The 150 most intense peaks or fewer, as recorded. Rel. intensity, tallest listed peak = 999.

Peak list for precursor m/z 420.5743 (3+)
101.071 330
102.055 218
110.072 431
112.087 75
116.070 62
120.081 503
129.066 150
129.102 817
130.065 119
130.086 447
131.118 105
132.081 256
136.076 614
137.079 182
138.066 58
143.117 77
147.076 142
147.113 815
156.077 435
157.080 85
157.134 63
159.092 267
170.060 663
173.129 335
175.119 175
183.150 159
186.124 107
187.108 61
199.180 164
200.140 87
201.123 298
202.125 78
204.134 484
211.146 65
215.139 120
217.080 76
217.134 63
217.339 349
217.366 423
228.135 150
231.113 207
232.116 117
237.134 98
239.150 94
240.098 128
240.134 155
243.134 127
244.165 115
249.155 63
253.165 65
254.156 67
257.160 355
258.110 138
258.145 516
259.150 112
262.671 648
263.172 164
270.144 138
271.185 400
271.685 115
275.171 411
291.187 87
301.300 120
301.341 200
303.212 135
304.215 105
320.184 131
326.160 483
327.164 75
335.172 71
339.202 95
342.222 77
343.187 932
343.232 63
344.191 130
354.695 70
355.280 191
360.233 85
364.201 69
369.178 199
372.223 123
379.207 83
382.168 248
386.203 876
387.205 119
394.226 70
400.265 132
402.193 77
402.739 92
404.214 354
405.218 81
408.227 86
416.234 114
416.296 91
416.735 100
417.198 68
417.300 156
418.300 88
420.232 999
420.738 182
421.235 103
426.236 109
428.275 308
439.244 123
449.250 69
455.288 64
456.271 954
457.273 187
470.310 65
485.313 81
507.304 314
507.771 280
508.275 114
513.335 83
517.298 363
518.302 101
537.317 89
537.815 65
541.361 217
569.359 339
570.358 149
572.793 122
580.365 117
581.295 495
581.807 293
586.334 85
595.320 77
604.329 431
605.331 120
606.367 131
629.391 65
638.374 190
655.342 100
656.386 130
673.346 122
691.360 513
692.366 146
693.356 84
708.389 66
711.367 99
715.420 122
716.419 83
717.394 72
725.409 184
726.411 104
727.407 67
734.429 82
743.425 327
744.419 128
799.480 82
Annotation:
mz,ion
456.271,b3+
343.187,b2+
386.203,y3-H2O+
129.102,y1-H2O+
147.113,y1+
258.145,y2-NH3+
691.360,y6+
326.160,b2-NH3+
130.086,y1-NH3+
604.329,y5+
275.171,y2+
517.298,y4+
257.160,y2-H2O+
404.214,y3+
569.359,b4+
101.071,imm(Q)
743.425,b6+
428.275,a3+
159.092,imm(W)
102.055,imm(E)
541.361,a4+
638.374,b5-H2O+
457.273,b3+ 13C
725.409,b6-H2O+
570.358,b4+ 13C
692.366,y6+ 13C
320.184,b5-NH3++
656.386,b5+
344.191,b2+ 13C
439.244,b3-NH3+
673.346,y6-H2O+
715.420,a6+
605.331,y5+ 13C
387.205,y3-H2O+ 13C
259.150,y2-NH3+ 13C
726.411,b6-H2O+ 13C
518.302,y4+ 13C
537.317,y9++
716.419,a6+ 13C
405.218,y3+ 13C
112.087,imm(R-NH3)
327.164,b2-NH3+ 13C
417.198,internal SSIE
470.310,internal RIIS
537.815,y9++ 13C
Top candidate: WRIISSIEQK 99%
Modifications: none
Chemical formula: C57H94N16O16
Share of listed intensity explained: 43%
Bonds covered: 9 of 9
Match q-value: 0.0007
Protein's organism: Mus musculus
Neutral mass: 1258.701 Da
Order not fixed by the main ion series: none

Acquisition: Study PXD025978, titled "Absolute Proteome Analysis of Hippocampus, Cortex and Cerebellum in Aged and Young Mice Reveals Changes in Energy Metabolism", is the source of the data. This one is from Mus musculus. Recorded for this sample: strain: C57BL/10J; extract: SDS lysate, MED FASP LysC and trypsin digest. Cleavage enzyme: trypsin. Acquisition details: instrument Q Exactive HF, fragmentation HCD.